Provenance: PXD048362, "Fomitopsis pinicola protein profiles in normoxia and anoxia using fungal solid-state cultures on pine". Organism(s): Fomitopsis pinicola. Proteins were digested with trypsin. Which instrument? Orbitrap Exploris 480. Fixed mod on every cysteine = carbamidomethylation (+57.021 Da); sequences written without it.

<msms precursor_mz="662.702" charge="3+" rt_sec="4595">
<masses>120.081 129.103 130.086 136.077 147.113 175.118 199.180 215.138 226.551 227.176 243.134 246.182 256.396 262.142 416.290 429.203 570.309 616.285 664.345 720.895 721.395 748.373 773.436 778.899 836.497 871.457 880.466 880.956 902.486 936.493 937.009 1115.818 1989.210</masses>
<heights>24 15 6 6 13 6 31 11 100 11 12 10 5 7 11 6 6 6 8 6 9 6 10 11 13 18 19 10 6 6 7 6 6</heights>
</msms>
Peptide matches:
#1 IIGDRLPAFTEDELAVVK	0.90
Modified residues: none
Chemical formula: C90H148N22O28
Explained intensity: 51%
Bond coverage: 8 of 17
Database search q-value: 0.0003
Protein match: beta-glucosidase (FOMPIDRAFT_48442, S8E1Z4)
Neutral mass: 1985.084 Da
Order not fixed by the main ion series: G3-A8, F9-T10, D12-L14, A15-V16
Ions assigned: {"Imm-F": 120.081, "y1-H2O": 129.103, "y1-NH3": 130.086, "y1": 147.113, "a2": 199.180, "internal EL-CO": 215.138, "b2": 227.176, "internal EL": 243.134, "y2": 246.182, "y4": 416.290, "y7": 773.436, "b8": 836.497, "y16-H2O++": 871.457, "y16++": 880.466, "y8": 902.486, "y17++": 937.009}